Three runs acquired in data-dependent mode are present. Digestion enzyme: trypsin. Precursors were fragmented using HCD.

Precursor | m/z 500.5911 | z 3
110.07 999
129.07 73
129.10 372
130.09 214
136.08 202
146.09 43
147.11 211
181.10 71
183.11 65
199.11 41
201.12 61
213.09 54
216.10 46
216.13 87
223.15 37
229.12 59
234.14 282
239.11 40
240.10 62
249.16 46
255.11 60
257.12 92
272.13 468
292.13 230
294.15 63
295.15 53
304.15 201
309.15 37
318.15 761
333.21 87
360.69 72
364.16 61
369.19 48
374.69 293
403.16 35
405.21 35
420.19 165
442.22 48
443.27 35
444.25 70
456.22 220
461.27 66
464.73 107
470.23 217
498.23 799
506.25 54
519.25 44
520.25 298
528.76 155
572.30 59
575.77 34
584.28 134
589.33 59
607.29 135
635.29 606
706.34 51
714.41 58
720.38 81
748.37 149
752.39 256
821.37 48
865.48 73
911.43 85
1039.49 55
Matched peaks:
147.11,y1
234.14,y2
333.21,y3
461.27,y4
589.33,y5
752.39,y6
865.48,y7
272.13,b2
369.19,b3
498.23,b4
635.29,b5
318.15,b5^2
748.37,b6
374.69,b6^2
911.43,b7
456.22,b7^2
1039.49,b8
520.25,b8^2
584.28,b9^2
129.10,y1-18
130.09,y1-17
216.13,y2-18
444.25,y4-17
572.30,y5-17
255.11,b2-17
575.77,b9-17^2
470.23,a4
607.29,a5
720.38,a6
213.09,internal DP
257.12,internal QQ
292.13,internal YQ
364.16,internal PEH
405.21,internal IYQ
420.19,internal YQQ
519.25,internal YQQV
110.07,immonium H
136.08,immonium Y
Hits: {"RDPEHIYQQVSK": "99%"}
Modified residues: none; Formula: C65H102N20O21; Intensity explained: 83%; Backbone bonds with an ion: 10 of 11; Precursor neutral mass: 1498.751 Da; Residues whose order the peaks leave open: R1-D2